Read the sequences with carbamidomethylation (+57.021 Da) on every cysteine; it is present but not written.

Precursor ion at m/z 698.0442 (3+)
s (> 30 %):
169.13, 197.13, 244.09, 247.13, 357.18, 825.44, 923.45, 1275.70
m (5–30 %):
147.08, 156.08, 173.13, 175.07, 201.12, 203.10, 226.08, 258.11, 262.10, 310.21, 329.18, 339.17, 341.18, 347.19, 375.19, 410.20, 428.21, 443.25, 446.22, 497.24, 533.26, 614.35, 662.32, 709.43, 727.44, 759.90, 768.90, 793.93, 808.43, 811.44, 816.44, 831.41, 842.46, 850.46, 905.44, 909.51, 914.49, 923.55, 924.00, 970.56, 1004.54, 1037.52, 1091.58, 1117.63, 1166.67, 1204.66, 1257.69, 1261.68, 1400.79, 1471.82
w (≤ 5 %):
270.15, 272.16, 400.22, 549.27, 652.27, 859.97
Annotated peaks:
ion	m/z
y2	247.13
y4	443.25
b2	175.07
b3	262.10
b4	375.19
b5	446.22
b6	533.26
b8	808.43
b9	923.45
b12	1261.68
b15^2+	768.90
b16^2+	825.44
y16-H2O^2+	850.46
b3-H2O	244.09
b4-H2O	357.18
b5-H2O	428.21
b7-H2O	662.32
b9-H2O	905.44
b15-H2O^2+	759.90
b16-H2O^2+	816.44
b18-H2O^2+	914.49
a2	147.08
a4	347.19
int(PV-CO)	169.13
int(SI-CO)	173.13
int(PV)	197.13
int(SI)	201.12
int(SIA)	272.16
int(LPV)	310.21
int(KDP)	341.18
int(PKISTS)	614.35
Peptide candidates: {"SSSIASFKDPKISTSLPVLD": "confident, 99%"}
PTMs: none; Formula: C93H154N22O32; Calculated mass: 2091.1100 Da; Precursor error: +0.4 ppm; Explained intensity: 63%; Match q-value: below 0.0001; Taxon: Mus musculus; Order not shown by the fragments: F7-K8, P10-I12, S13-S15, P17-V18, L19-D20

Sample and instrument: Note that the peptides were measured with no protease digestion. Instrument = Q Exactive.